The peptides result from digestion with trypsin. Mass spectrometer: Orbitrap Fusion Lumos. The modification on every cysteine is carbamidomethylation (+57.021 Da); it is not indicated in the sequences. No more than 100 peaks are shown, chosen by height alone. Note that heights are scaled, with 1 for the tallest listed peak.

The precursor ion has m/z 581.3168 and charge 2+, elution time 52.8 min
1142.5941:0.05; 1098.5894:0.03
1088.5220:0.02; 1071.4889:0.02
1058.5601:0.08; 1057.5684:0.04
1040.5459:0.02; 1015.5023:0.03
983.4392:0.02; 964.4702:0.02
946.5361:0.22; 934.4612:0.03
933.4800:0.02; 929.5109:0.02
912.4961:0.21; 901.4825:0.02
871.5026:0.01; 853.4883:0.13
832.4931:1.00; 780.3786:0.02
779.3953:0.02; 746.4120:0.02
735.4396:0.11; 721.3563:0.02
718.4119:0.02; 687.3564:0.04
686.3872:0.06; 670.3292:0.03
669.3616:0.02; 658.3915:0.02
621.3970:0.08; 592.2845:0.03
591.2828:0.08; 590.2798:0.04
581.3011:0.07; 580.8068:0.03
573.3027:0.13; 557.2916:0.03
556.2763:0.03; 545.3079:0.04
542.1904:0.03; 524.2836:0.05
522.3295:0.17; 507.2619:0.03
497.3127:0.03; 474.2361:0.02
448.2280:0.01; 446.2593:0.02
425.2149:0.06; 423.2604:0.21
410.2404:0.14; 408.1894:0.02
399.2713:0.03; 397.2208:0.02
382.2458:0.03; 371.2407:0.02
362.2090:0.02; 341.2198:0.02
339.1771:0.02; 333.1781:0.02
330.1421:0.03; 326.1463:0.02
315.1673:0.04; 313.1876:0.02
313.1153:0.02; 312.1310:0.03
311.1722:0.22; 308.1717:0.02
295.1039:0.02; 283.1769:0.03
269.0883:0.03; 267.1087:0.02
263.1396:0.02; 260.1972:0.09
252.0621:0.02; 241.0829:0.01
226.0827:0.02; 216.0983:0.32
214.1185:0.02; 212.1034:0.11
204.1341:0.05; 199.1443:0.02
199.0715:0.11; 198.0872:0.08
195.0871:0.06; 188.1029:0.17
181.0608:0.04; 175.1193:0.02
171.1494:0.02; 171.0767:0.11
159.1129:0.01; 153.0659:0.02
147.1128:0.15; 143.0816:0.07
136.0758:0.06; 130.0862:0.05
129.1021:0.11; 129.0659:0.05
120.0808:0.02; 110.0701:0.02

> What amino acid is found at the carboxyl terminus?
Lysine, symbol K.

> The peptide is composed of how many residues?
The peptide has 10 residues.

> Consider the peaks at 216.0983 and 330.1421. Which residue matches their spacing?
The difference is 114.0438, which corresponds to asparagine (N), residue mass 114.0429.

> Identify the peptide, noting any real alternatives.
NTNPNVVYLK
ID confidence: almost certain, 99%

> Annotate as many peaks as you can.
129.1021 [y1-H2O], 130.0862 [y1-NH3], 136.0758 [Imm-Y], 147.1128 [y1], 171.1494 [internal VV-CO], 188.1029 [a2], 198.0872 [b2-H2O], 199.0715 [b2-NH3], 199.1443 [internal VV], 212.1034 [internal NP], 214.1185 [internal NV], 216.0983 [b2], 260.1972 [y2], 263.1396 [internal VY], 311.1722 [internal PNV], 312.1310 [b3-H2O], 313.1153 [b3-NH3], 313.1876 [internal NVV], 326.1463 [internal NPN], 330.1421 [b3], 362.2090 [internal VVY], 410.2404 [internal PNVV], 423.2604 [y3], 425.2149 [internal NPNV], 522.3295 [y4], 573.3027 [internal PNVVY], 621.3970 [y5], 686.3872 [internal PNVVYL], 718.4119 [y6-NH3], 721.3563 [b7-H2O], 735.4396 [y6], 832.4931 [y7], 929.5109 [y8-NH3], 946.5361 [y8]

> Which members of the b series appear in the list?
b2 and b3.

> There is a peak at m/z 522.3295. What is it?
Identity of m/z 522.3295: y4 - the last 4 residues (VYLK), charge 1+.

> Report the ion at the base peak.
m/z 832.4931, ion y7, the last 7 residues (PNVVYLK), charge 1+.